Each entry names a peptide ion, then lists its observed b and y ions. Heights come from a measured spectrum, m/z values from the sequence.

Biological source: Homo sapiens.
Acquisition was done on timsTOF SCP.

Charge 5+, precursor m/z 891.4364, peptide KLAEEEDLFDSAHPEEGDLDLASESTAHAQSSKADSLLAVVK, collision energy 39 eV
313.223	0.78 (b3)
442.266	0.47 (b4)
571.309	0.56 (b5)
729.487	0.66 (y7)
1015.032	0.65 (y20++)
1120.995	1.00 (b20++)

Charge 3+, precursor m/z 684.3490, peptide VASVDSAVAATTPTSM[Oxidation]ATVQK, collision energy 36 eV
258.145	0.46 (b3)
275.171	0.58 (y2)
357.213	0.64 (b4)
374.240	0.71 (y3)
475.287	0.40 (y4)
489.750	0.82 (y9++)
540.274	1.00 (y10++)
630.309	0.51 (b7)
693.360	0.47 (y6)
711.369	0.36 (y14++)
729.378	0.63 (b8)
780.392	0.30 (y7)
800.415	0.47 (b9)
871.452	0.32 (b10)
881.440	0.42 (y8)
978.492	0.29 (y9)

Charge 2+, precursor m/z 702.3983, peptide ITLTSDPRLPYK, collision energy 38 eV
215.139	0.20 (b2)
310.176	0.30 (y2)
328.223	0.15 (b3)
407.229	0.19 (y3)
429.271	0.35 (b4)
516.303	0.22 (b5)
520.313	0.31 (y4)
631.330	0.14 (b6)
676.414	0.23 (y5)
773.467	1.00 (y6)
884.484	0.16 (b8)
888.494	0.29 (y7)
975.526	0.18 (y8)
997.568	0.26 (b9)
1076.573	0.20 (y9)
1189.658	0.11 (y10)
1257.684	0.07 (b11)

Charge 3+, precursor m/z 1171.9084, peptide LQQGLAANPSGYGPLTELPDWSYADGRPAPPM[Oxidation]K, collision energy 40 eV
370.208	0.57 (b3)
540.314	0.61 (b5)
611.351	1.00 (b6)
682.388	0.69 (b7)
796.431	0.72 (b8)
1157.562	0.74 (y21++)
1257.622	0.19 (b13)

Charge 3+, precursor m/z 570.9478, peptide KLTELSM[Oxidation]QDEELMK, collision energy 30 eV
242.186	0.37 (b2)
343.234	0.66 (b3)
391.237	0.61 (y3)
472.277	0.20 (b4)
520.225	1.00 (y8++)
520.280	0.60 (y4)
585.361	0.65 (b5)
649.323	0.32 (y5)
672.393	0.38 (b6)
717.345	0.67 (b12++)
764.349	0.44 (y6)
819.428	0.36 (b7)
892.408	0.53 (y7)
947.487	0.23 (b8)

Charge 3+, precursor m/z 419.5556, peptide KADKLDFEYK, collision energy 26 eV
293.647	0.46 (y4++)
310.176	0.20 (y2)
315.166	0.40 (b3)
336.190	0.41 (b6++)
439.219	0.34 (y3)
443.261	0.22 (b4)
471.750	1.00 (y7++)
474.245	0.66 (b8++)
529.264	0.37 (y8++)
564.782	0.20 (y9++)
586.287	0.45 (y4)
671.372	0.26 (b6)
701.314	0.22 (y5)
814.398	0.35 (y6)
942.493	0.30 (y7)
947.483	0.17 (b8)
1057.520	0.31 (y8)

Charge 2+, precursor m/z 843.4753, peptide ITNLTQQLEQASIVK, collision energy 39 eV
246.181	0.42 (y2)
329.182	1.00 (b3)
359.265	0.46 (y3)
442.266	0.53 (b4)
446.297	0.72 (y4)
517.334	0.18 (y5)
543.314	0.30 (b5)
645.393	0.39 (y6)
671.372	0.42 (b6)
774.436	0.19 (y7)
799.431	0.09 (b7)
887.520	0.46 (y8)
912.515	0.25 (b8)
1015.578	0.22 (y9)
1041.557	0.23 (b9)
1143.637	0.33 (y10)
1244.684	0.29 (y11)
1471.812	0.15 (y13)

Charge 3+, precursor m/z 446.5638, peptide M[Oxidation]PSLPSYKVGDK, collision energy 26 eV
273.666	0.96 (y5++)
319.161	0.13 (y3)
332.127	0.60 (b3)
418.230	0.38 (y4)
447.240	1.00 (y8++)
546.325	0.30 (y5)
629.296	0.33 (b6)
709.388	0.34 (y6)
796.420	0.96 (y7)
893.473	0.43 (y8)

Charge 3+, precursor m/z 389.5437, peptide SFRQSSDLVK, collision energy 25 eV
466.762	1.00 (y8++)
474.292	0.20 (y4)
519.267	0.46 (b4)
540.296	0.92 (y9++)
561.324	0.74 (y5)
606.299	0.53 (b5)
648.356	0.84 (y6)
921.442	0.38 (b8)

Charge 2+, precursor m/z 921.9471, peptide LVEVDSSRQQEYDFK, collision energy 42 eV
294.181	0.72 (y2)
342.202	0.81 (b3)
409.208	0.80 (y3)
572.271	0.55 (y4)
886.463	1.00 (b8)
1287.596	0.21 (y10)

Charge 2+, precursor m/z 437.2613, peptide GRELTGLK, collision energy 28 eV
260.197	0.26 (y2)
317.218	0.24 (y3)
343.172	0.31 (b3)
418.266	0.40 (y4)
456.257	0.31 (b4)
557.304	0.58 (b5)
614.326	1.00 (b6)
660.393	0.38 (y6)
727.410	0.60 (b7)

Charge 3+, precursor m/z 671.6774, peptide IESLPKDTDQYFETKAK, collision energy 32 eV
243.134	0.50 (b2)
330.166	0.27 (b3)
443.250	0.28 (b4)
540.303	0.19 (b5)
737.365	0.23 (y12++)
785.891	1.00 (y13++)
842.433	0.35 (y14++)
885.949	0.81 (y15++)
886.467	0.36 (y7)
950.470	0.16 (y16++)

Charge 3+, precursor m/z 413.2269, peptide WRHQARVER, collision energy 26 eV
240.627	0.54 (b3++)
304.162	0.48 (y2)
340.175	0.67 (b5++)
343.188	0.44 (b2)
403.230	0.42 (y3)
448.246	0.91 (y7++)
467.760	0.72 (b7++)
480.247	0.50 (b3)
532.281	1.00 (b8++)
608.305	0.29 (b4)
630.368	0.34 (y5)
679.342	0.24 (b5)
758.427	0.31 (y6)
895.486	0.15 (y7)

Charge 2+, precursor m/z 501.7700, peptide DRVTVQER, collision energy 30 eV
272.135	0.13 (b2)
432.220	0.57 (y3)
472.251	0.36 (b4)
531.289	0.25 (y4)
571.320	0.50 (b5)
632.336	0.24 (y5)
699.378	0.49 (b6)
731.405	1.00 (y6)
828.421	0.45 (b7)